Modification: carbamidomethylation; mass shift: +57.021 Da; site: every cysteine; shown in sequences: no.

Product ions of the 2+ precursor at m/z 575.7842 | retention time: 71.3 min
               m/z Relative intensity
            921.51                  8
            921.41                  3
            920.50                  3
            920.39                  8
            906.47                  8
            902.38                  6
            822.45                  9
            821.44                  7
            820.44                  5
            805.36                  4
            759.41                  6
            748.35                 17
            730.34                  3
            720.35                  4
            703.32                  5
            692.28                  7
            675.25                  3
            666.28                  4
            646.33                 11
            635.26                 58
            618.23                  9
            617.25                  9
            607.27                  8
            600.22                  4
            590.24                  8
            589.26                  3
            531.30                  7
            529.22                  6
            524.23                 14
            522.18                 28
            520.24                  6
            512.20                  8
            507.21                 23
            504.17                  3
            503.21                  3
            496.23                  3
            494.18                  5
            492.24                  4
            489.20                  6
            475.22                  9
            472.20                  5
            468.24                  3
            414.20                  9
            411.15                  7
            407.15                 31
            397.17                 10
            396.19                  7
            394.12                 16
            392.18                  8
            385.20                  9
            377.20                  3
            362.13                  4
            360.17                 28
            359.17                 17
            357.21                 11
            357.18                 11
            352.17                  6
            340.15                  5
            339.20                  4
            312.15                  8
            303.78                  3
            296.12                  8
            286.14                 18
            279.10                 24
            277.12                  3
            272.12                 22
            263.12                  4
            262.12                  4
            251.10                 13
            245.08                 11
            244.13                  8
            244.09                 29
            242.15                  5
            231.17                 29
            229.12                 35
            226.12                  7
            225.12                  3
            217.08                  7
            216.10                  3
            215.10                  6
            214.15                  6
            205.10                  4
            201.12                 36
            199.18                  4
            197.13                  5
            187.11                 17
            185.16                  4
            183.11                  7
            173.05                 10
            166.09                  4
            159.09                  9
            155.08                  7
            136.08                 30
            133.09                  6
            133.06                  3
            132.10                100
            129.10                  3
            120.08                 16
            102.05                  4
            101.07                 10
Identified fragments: 132.10 (y1 +L), 231.17 (y2 +V), 229.12 (b2 +ID), 392.18 (b3 +Y), 507.21 (b4 +D), 635.26 (b5 +Q), 748.35 (b6 +I), 805.36 (b7 +G), 920.39 (b8 +D), 385.20 (y4-H2O), 489.20 (b4-H2O), 617.25 (b5-H2O), 618.23 (b5-NH3), 730.34 (b6-H2O), 902.38 (b8-H2O), 201.12 (a2), 607.27 (a5), 720.35 (a6), 272.12 (GDV internal), 286.14 (IGD internal), 357.18 (DQI internal), 394.12 (DYD internal), 407.15 (YDQ internal), 414.20 (DQIG internal), 520.24 (YDQI internal), 522.18 (DYDQ internal), 101.07 (immonium Q), 136.08 (immonium Y)
Candidate sequences:
  IDYDQIGDVL, 0.99
Chemical formula: C51H79N11O19
Precursor error: -1.3 ppm
Intensity explained: 51%
Bonds covered: 8 of 9
Residues whose order the peaks leave open: I1-D2

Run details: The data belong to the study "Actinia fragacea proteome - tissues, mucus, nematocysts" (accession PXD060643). The sample was prepared from Actinia fragacea. Experimental condition: extract: SDT buffer protein extract, trypsin digest. The proteins had been digested by trypsin. Instrument: Q Exactive HF, HCD.